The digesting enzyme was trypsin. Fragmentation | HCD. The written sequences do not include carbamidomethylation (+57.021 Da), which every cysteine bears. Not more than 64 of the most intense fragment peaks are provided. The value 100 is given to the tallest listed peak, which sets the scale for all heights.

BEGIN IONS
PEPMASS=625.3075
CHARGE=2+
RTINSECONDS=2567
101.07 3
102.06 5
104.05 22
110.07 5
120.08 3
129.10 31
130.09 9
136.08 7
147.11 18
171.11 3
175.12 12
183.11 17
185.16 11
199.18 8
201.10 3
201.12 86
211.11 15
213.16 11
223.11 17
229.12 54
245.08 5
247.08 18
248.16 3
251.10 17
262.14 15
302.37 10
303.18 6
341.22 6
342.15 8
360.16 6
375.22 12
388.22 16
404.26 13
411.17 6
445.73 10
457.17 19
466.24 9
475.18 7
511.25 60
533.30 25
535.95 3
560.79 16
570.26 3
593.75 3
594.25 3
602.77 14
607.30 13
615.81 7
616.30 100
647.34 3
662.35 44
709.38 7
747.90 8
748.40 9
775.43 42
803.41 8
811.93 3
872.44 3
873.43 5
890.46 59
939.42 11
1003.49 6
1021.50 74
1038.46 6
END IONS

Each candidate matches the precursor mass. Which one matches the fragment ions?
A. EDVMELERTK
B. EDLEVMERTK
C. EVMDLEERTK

Best fit: C
Matched b and y ions: 9 for A, 6 for B and 15 for C.

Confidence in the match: 0.99
Ion assignments: 147.11 is y1, 248.16 is y2, 404.26 is y3, 533.30 is y4, 662.35 is y5, 775.43 is y6, 388.22 is y6 2+, 890.46 is y7, 445.73 is y7 2+, 1021.50 is y8, 511.25 is y8 2+, 560.79 is y9 2+, 229.12 is b2, 360.16 is b3, 475.18 is b4, 129.10 is y1-H2O, 130.09 is y1-NH3, 872.44 is y7-H2O, 873.43 is y7-NH3, 1003.49 is y8-H2O, 211.11 is b2-H2O, 342.15 is b3-H2O, 457.17 is b4-H2O, 570.26 is b5-H2O, 102.06 is a1, 201.12 is a2, 616.30 is p-H2O 2+, 247.08 is internal MD, 104.05 is imm. M